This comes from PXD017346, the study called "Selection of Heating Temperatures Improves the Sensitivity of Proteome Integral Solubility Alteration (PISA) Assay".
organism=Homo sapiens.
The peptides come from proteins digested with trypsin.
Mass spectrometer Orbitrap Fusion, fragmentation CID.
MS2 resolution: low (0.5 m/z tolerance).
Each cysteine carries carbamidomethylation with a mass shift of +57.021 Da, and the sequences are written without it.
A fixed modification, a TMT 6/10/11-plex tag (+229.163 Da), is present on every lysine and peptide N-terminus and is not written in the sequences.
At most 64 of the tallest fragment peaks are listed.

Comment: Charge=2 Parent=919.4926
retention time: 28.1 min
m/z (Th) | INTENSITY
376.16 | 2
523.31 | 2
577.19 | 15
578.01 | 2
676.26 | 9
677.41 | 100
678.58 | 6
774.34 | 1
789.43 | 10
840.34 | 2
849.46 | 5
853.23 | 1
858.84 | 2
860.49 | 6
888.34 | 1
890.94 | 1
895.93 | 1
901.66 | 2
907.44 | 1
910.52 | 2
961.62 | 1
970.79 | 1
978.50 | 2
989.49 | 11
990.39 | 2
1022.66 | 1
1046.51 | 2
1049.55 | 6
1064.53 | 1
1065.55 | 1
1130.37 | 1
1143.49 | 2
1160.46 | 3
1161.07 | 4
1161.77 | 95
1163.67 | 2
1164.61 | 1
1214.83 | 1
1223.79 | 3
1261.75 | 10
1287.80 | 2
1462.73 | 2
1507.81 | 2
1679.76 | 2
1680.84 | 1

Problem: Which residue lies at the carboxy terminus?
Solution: It is lysine (K).

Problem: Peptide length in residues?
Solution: 13 residues.

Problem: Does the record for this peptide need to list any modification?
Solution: The answer is no.

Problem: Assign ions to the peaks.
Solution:
376.16  y1
523.31  y2
577.19  b3
578.01  b3 M+1
676.26  b4
677.41  y4
678.58  y4 M+1
789.43  b5
849.46  y6
860.49  b6
910.52  precursor-H2O++
978.50  y7
989.49  b7
990.39  b7 M+1
1046.51  b8
1049.55  y8
1143.49  b9-H2O
1161.77  b9
1261.75  y10
1462.73  b12

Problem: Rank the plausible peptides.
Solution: TMDVIAEGDPGFK
How sure: confident

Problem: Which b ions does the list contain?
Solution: b3, b4, b5, b6, b7, b8, b9 and b12.

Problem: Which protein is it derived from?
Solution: Protein FAM114A2 (FAM114A2, Q9NRY5), residues 184 to 196.

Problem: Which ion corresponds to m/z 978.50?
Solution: At m/z 978.50: y7, corresponding to the last 7 residues (EGDPGFK), charge 1+.